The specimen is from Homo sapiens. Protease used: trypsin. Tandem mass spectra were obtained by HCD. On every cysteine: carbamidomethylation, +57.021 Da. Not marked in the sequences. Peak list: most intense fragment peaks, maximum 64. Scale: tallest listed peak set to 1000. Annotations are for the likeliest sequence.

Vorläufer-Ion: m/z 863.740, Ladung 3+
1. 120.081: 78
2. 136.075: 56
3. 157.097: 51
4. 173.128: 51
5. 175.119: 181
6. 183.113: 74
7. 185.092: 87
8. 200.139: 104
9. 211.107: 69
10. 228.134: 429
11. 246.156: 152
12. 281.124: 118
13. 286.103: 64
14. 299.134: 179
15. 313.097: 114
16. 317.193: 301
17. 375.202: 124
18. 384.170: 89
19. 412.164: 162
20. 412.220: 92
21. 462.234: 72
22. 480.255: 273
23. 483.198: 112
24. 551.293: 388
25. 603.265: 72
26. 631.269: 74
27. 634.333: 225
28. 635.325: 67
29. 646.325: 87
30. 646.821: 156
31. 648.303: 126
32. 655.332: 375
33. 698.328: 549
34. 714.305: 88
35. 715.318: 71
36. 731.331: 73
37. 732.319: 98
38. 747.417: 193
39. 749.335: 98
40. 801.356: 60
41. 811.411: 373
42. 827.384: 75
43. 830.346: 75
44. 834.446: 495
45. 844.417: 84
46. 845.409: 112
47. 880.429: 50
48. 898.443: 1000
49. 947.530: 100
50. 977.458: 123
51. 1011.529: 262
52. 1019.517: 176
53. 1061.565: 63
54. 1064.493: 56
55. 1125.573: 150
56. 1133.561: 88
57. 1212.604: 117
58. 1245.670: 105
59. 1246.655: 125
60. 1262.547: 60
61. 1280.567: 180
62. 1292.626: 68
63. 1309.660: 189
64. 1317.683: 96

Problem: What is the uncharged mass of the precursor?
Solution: 2588.198 Da = 3 × (m/z − 1.00728).

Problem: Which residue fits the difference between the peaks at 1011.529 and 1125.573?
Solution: The gap amounts to 114.044; the matching residue is asparagine (N) at residue mass 114.043.

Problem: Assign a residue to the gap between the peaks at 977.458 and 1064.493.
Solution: The residue mass of serine (S) is 87.032, which matches the gap of 87.035.

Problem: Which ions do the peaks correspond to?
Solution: {"898.443": "y8", "698.328": "y6", "834.446": "y8-CH4SO", "228.134": "b2", "551.293": "y5", "655.332": "y12 2+", "811.411": "y7", "317.193": "y3", "480.255": "y4", "1011.529": "y9", "634.333": "y6-CH4SO", "747.417": "y7-CH4SO", "1309.660": "y12", "175.119": "y1", "1280.567": "b12", "299.134": "internal-PSN", "646.821": "y12-NH3 2+", "246.156": "y2", "1125.573": "y10", "648.303": "b6", "375.202": "b3", "977.458": "b9", "281.124": "internal-PSN-H2O", "1212.604": "y11", "845.409": "b8-NH3", "200.139": "a2", "947.530": "y9-CH4SO", "732.319": "b7-NH3", "412.220": "internal-PSNL", "646.325": "y12-H2O 2+", "185.092": "internal-PS", "844.417": "b8-H2O", "120.081": "imm. F", "631.269": "b6-NH3", "731.331": "b7-H2O", "462.234": "b4", "211.107": "b2-NH3", "1292.626": "y12-NH3", "1262.547": "b12-H2O", "136.075": "imm. Y", "1064.493": "b10", "157.097": "internal-PS-CO", "880.429": "y8-H2O"}

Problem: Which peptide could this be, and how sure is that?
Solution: LNFSGETLDSTDPSNLSLM(ox)AYAAR (confidence 0.99)

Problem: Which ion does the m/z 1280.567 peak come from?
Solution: m/z 1280.567 is due to b12, that is, the first 12 residues (LNFSGETLDSTD), charge 1+.

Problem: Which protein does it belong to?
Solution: NLR family member X1 (NLRX1, Q86UT6), residues 404 to 427.